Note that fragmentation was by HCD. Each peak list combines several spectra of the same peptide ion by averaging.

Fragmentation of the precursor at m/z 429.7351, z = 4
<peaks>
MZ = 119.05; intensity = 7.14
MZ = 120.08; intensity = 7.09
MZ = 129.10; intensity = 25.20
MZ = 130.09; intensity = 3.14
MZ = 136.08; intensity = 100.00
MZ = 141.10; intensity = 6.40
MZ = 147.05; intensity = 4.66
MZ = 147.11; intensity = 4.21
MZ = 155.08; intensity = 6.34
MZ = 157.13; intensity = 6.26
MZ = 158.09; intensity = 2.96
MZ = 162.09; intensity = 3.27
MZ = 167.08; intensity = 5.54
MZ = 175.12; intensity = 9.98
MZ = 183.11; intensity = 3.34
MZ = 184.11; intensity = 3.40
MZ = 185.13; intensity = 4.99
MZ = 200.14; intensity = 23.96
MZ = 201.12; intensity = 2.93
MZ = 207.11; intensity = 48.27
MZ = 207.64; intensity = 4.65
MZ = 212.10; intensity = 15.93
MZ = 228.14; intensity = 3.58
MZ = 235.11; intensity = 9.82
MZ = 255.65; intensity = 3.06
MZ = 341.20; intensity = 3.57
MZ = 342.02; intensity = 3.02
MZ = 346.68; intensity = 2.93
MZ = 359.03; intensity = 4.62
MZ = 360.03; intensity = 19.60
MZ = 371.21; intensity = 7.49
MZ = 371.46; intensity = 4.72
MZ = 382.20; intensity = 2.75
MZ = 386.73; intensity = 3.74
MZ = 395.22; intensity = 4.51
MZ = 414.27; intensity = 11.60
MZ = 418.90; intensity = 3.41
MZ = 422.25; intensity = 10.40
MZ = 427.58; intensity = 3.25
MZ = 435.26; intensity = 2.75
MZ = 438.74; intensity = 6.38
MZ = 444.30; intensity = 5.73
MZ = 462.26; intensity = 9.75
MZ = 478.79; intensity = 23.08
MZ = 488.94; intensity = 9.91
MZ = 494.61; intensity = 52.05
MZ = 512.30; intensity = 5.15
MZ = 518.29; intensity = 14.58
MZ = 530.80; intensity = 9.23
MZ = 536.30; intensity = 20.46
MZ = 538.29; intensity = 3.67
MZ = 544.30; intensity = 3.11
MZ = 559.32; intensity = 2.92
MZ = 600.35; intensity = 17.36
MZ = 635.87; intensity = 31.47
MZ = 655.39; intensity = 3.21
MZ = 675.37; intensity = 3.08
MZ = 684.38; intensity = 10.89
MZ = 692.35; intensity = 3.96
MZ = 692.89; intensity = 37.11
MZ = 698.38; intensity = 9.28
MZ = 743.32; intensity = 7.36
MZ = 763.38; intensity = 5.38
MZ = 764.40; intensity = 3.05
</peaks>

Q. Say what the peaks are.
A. imm(Y) (136.08), y14 3+ (494.61), a2 (207.11), y13 2+ (692.89), y12 2+ (635.87), internal-AK (200.14), y9 2+ (478.79), y10 2+ (536.30), y11 2+ (600.35), internal-PN (212.10), y15 3+ (518.29), y13-NH3 2+ (684.38), y8 2+ (422.25), y1 (175.12), b2 (235.11), y13 3+ (462.26), y14 4+ (371.21), internal-LA-CO (157.13), y4 (444.30), internal-LA (185.13), y14 4+ 13C (371.46), y7 2+ (386.73), internal-PN-CO (184.11), y1-NH3 (158.09), y5 (559.32)

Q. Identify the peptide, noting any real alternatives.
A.
1. YAPNAKDLAGRDVVAR (confident)